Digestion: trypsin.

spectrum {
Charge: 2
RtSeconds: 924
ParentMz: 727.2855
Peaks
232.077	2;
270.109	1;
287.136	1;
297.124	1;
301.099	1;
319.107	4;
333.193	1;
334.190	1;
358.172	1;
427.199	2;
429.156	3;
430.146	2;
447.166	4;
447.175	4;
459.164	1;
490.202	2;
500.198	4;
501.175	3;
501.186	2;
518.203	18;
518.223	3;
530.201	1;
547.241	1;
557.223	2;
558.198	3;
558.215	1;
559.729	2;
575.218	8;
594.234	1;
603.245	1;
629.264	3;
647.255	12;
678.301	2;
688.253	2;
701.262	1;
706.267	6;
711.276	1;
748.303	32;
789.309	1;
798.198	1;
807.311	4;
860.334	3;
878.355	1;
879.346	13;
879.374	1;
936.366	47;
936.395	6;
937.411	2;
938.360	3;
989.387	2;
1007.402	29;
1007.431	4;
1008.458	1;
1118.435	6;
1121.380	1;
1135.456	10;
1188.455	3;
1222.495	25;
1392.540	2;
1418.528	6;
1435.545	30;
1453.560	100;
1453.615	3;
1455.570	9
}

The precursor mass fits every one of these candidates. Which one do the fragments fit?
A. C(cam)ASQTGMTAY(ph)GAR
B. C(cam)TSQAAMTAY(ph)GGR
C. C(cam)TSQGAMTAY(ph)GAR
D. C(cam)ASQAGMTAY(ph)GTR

D. Matching the b and y ions to the spectrum gives 6 for A, 0 for B, 0 for C and 15 for D.

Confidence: 99%
Ion assignments: 232.077 = b2 | 287.136 = ASQ internal | 301.099 = b3-H2O | 319.107 = b3 | 358.172 = ASQA internal | 429.156 = b4-H2O | 447.166 = b4 | 501.175 = b5-NH3 | 518.203 = b5 | 558.198 = b6-NH3 | 647.255 = y5 | 678.301 = parent-H3PO4²⁺ | 688.253 = b7-H2O | 706.267 = b7 | 748.303 = y6 | 789.309 = b8-H2O | 807.311 = b8 | 860.334 = b9-H2O | 878.355 = b9 | 879.346 = y7 | 936.366 = y8 | 989.387 = y9-H2O | 1007.402 = y9 | 1118.435 = y10-NH3 | 1121.380 = b10 | 1135.456 = y10 | 1222.495 = y11 | 1453.560 = parent